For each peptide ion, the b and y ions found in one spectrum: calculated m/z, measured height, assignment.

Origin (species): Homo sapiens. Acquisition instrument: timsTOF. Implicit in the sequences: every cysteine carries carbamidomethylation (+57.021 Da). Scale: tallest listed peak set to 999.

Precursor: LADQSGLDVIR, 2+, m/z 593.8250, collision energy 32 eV
300.155, 149 b3
387.271, 58 y3
428.214, 181 b4
502.298, 178 y4
515.246, 83 b5
572.267, 38 b6
615.382, 63 y5
672.404, 110 y6
685.352, 51 b7
759.436, 999 y7
800.378, 32 b8
887.495, 233 y8
1002.521, 401 y9
1012.531, 50 b10
1073.559, 326 y10

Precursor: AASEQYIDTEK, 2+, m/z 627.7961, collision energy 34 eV
377.203, 999 y3
487.215, 528 b5
492.230, 644 y4
605.314, 586 y5
650.278, 309 b6
768.377, 451 y6
896.436, 554 y7
979.437, 219 b9
1025.479, 284 y8
1112.511, 213 y9

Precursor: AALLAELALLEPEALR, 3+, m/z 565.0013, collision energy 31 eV
488.283, 753 y4
569.329, 999 b6
585.336, 491 y5
682.413, 279 b7
714.378, 679 y6
753.451, 319 b8
827.462, 213 y7

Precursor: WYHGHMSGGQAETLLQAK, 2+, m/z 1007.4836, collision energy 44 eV
459.293, 287 y4
487.209, 463 b3
572.377, 999 y5
681.289, 830 b5
812.330, 478 b6
899.362, 580 b7
1013.405, 242 b9
1115.605, 191 y11
1202.638, 257 y12
1341.543, 353 b12

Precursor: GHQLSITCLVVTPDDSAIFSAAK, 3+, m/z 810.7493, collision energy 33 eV
289.187, 210 y3
323.146, 270 b3
376.219, 105 y4
436.230, 263 b4
449.216, 396 b8 2+
455.237, 340 y9 2+
505.758, 687 b9 2+
523.262, 130 b5
523.287, 200 y5
555.292, 999 b10 2+
561.277, 719 y11 2+
604.826, 606 b11 2+
611.801, 410 y12 2+
636.346, 403 b6
636.372, 379 y6
655.350, 382 b12 2+
661.335, 210 y13 2+
707.409, 242 y7
710.870, 442 y14 2+
737.394, 130 b7
761.390, 294 b14 2+
794.441, 116 y8
847.427, 417 y16 2+
862.420, 298 b16 2+
897.425, 193 b8
909.468, 273 y9
954.480, 326 b18 2+
1010.509, 284 b9
1024.495, 322 y10
1028.014, 407 b19 2+
1071.530, 168 b20 2+
1107.049, 235 b21 2+
1109.577, 256 b10
1118.580, 203 y21 2+
1121.547, 175 y11
1208.646, 182 b11
1222.595, 242 y12
1309.693, 112 b12
1321.663, 256 y13
1420.732, 105 y14

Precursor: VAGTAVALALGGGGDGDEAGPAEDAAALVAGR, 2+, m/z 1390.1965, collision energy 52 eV
232.140, 696 y2
303.178, 660 y3
402.246, 633 y4
515.330, 616 y5
586.367, 999 y6
657.404, 606 y7
683.409, 794 b8
754.446, 598 b9
843.468, 446 y9
867.530, 428 b10
924.551, 651 b11
981.573, 410 b12
1038.594, 820 b13
1140.601, 508 y12
1197.622, 321 y13
1268.659, 428 y14
1382.691, 651 b17
1582.771, 392 b19

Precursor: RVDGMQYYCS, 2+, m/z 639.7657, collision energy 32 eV
256.177, 127 b2
266.081, 124 y2
371.204, 91 b3
428.225, 69 b4
429.144, 101 y3
559.266, 190 b5
592.207, 204 y4
687.324, 366 b6
720.266, 134 y5
850.388, 999 b7
1013.451, 193 b8
1173.482, 74 b9

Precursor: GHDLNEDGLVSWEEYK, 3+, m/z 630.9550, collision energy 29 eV
310.115, 199 b3
310.176, 372 y2
333.646, 435 b6 2+
419.670, 394 b8 2+
421.190, 512 y6 2+
423.199, 192 b4
439.219, 273 y3
470.724, 265 y7 2+
476.212, 439 b9 2+
525.746, 656 b10 2+
537.242, 365 b5
568.261, 280 y4
569.262, 369 b11 2+
666.284, 232 b6
677.812, 391 y11 2+
754.341, 302 y5
781.311, 144 b7
838.333, 763 b8
841.373, 999 y6
940.441, 347 y7
951.417, 442 b9
1050.485, 214 b10
1053.525, 140 y8
1110.547, 100 y9
1137.517, 159 b11
1354.616, 92 y11